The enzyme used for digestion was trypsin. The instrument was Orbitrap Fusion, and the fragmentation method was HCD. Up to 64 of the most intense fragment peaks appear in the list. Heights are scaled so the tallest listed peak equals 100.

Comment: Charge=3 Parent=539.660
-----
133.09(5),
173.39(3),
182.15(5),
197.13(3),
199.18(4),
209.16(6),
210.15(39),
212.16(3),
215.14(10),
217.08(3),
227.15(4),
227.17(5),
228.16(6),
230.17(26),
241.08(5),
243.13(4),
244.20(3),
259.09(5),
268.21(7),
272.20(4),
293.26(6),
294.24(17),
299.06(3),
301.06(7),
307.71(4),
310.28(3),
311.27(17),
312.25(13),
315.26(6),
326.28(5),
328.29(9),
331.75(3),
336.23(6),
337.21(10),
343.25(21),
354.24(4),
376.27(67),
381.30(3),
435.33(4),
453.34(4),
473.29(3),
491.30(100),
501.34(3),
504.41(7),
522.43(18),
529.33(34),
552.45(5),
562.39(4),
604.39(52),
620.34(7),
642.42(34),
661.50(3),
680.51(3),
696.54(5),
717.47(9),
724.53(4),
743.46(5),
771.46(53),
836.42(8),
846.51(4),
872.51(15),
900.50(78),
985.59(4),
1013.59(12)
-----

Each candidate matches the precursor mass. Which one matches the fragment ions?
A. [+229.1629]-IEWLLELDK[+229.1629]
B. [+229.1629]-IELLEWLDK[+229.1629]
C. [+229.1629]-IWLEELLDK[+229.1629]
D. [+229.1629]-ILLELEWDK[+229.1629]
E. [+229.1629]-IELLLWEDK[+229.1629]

Selected: C, [+229.1629]-IWLEELLDK[+229.1629]. Looking at matched b and y ions, we get 7 for A, 5 for B, 11 for C, 3 for D and 4 for E.

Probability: 99%
Peaks accounted for: y1 = 376.27, y2 = 491.30, y3 = 604.39, y4 = 717.47, y5 = 846.51, b1 = 343.25, b2 = 529.33, b3 = 642.42, b4 = 771.46, b5 = 900.50, b6 = 1013.59, y2-H2O = 473.29, a1 = 315.26, a2 = 501.34, a4 = 743.46, a5 = 872.51, a6 = 985.59, internal LL-CO = 199.18, internal LE-CO = 215.14, internal LL = 227.17, internal EE-H2O = 241.08, internal LE = 243.13, internal EE = 259.09, tag ion = 230.17